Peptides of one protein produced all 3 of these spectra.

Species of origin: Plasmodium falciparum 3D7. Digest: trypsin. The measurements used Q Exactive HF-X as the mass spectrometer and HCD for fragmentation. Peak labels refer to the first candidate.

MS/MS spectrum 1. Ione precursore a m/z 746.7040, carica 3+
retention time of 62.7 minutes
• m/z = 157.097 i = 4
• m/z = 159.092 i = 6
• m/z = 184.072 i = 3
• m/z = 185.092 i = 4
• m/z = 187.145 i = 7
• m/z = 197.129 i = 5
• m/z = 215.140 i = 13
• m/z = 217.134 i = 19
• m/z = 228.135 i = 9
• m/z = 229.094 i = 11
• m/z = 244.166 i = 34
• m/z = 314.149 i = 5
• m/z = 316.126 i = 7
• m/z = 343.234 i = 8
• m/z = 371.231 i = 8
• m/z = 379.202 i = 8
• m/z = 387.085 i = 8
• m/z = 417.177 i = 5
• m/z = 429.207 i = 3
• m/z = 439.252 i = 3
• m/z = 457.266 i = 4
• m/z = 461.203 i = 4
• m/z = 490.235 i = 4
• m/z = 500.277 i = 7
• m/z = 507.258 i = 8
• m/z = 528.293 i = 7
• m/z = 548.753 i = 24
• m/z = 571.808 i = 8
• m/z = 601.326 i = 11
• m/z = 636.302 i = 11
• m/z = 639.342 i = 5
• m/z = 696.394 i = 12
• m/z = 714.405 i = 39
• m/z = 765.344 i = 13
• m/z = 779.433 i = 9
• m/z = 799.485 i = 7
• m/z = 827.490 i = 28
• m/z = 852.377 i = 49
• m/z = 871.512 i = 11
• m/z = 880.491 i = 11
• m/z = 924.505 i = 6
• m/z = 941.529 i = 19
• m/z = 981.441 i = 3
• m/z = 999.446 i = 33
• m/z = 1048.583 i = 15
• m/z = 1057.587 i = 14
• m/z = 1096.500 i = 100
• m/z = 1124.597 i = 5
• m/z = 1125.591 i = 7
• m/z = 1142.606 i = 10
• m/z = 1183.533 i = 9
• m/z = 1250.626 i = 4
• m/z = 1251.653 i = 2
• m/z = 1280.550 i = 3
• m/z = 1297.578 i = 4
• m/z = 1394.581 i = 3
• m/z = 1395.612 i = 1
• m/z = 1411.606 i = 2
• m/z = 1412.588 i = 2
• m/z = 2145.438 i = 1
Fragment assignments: 157.097 (internal-SP-CO), 185.092 (internal-SP), 187.145 (internal-TI-CO), 197.129 (internal-TI-H2O), 215.140 (internal-TI), 228.135 (internal-LN), 229.094 (internal-NN), 316.126 (internal-NNS), 343.234 (a3), 371.231 (b3), 379.202 (y3), 429.207 (internal-LNNS), 457.266 (internal-LETI), 461.203 (internal-PFSE), 490.235 (y4-NH3), 500.277 (b4), 507.258 (y4), 528.293 (b9(2+)), 548.753 (y9(2+)), 571.808 (b10(2+)), 601.326 (b5), 636.302 (y5), 696.394 (b6-H2O), 714.405 (b6), 765.344 (y6), 827.490 (b7), 852.377 (y7), 924.505 (b8-NH3), 941.529 (b8), 981.441 (y8-H2O), 999.446 (y8), 1096.500 (y9), 1124.597 (b10-H2O), 1125.591 (b10-NH3), 1142.606 (b10), 1183.533 (y10), 1280.550 (y11-NH3), 1297.578 (y11), 1394.581 (y12-NH3), 1411.606 (y12)
Likeliest peptide: KELETILNNSPFSEEQTMK
Conf.: 0.99

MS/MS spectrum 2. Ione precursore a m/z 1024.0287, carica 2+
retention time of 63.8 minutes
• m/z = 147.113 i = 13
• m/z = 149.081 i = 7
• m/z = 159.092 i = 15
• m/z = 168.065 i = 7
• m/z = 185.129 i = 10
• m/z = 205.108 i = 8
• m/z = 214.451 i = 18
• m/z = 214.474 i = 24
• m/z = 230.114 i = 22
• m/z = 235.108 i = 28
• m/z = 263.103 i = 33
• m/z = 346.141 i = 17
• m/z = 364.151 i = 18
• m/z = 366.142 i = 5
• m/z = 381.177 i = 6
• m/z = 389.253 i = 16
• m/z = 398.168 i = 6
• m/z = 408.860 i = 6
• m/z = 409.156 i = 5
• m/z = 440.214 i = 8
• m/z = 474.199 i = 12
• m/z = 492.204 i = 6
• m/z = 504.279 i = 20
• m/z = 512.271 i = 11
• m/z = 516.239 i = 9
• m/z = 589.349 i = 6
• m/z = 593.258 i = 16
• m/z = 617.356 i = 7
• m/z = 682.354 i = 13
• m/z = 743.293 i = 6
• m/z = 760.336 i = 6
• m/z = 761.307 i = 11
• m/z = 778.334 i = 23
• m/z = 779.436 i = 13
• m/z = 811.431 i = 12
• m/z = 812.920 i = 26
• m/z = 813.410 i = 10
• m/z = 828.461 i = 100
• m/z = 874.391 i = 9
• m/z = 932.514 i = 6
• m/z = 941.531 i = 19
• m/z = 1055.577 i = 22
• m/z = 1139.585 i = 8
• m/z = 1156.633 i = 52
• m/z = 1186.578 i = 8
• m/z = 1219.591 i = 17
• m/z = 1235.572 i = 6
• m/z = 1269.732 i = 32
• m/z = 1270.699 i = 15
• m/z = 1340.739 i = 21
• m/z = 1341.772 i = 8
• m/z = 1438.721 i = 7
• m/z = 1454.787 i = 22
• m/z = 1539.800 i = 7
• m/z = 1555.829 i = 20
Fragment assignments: 147.113 (y1), 185.129 (internal-AL), 230.114 (internal-TQ), 235.108 (a2), 263.103 (b2), 346.141 (b3-H2O), 364.151 (b3), 389.253 (y3), 440.214 (internal-PNLD), 474.199 (b4-H2O), 492.204 (b4), 504.279 (y4), 593.258 (b5), 617.356 (y5), 682.354 (internal-PNLDNK), 760.336 (b7-H2O), 761.307 (b7-NH3), 778.334 (b7), 811.431 (y7-NH3), 828.461 (y7), 874.391 (b8-NH3), 941.531 (y8), 1055.577 (y9), 1139.585 (y10-NH3), 1156.633 (y10), 1219.591 (b11), 1269.732 (y11), 1340.739 (y12), 1454.787 (y13), 1555.829 (y14)
Likeliest peptide: DFTQTNALTNLPNLDNKK
Conf.: 0.99

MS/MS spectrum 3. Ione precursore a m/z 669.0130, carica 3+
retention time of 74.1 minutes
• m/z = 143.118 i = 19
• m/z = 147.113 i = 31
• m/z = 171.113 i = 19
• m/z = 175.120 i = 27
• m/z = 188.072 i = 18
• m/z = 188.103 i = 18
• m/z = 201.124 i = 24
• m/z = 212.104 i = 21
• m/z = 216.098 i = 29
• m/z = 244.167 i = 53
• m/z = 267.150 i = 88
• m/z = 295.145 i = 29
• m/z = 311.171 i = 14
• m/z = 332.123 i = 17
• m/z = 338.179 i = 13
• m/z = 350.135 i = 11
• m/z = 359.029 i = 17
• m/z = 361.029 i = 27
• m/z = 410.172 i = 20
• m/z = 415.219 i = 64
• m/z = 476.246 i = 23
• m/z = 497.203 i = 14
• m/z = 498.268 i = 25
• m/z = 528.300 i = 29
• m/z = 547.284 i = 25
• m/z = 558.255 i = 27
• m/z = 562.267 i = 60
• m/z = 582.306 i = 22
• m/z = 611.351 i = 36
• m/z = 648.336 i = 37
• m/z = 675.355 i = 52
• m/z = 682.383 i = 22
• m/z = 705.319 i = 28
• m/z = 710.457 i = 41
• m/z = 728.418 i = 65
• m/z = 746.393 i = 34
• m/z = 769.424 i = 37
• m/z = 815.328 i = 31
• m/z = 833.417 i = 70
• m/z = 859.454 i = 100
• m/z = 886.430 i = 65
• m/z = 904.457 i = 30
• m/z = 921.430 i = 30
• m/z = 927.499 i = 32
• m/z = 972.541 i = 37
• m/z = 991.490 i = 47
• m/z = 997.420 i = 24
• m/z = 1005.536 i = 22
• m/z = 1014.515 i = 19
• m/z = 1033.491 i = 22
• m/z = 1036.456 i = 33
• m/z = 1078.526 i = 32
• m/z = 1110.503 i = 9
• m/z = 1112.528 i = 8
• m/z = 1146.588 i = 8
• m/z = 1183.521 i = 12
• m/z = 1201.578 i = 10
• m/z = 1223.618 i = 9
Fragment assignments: 147.113 (y1), 188.103 (a2), 216.098 (b2), 311.171 (b3-H2O), 415.219 (y3), 528.300 (y4), 728.418 (y6), 859.454 (y7), 886.430 (b8), 972.541 (y8), 1033.491 (b9), 1146.588 (b10)
Likeliest peptide: NTIKEGNEFLMSILHMK
Conf.: 0.99

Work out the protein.
High molecular weight rhoptry protein 2 (RhopH2, C0H571).

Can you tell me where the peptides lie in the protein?
NTIKEGNEFLMSILHMK (86-102), DFTQTNALTNLPNLDNKK (477-494), KELETILNNSPFSEEQTMK (1009-1027).

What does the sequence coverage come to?
4% (54 of 1378 residues).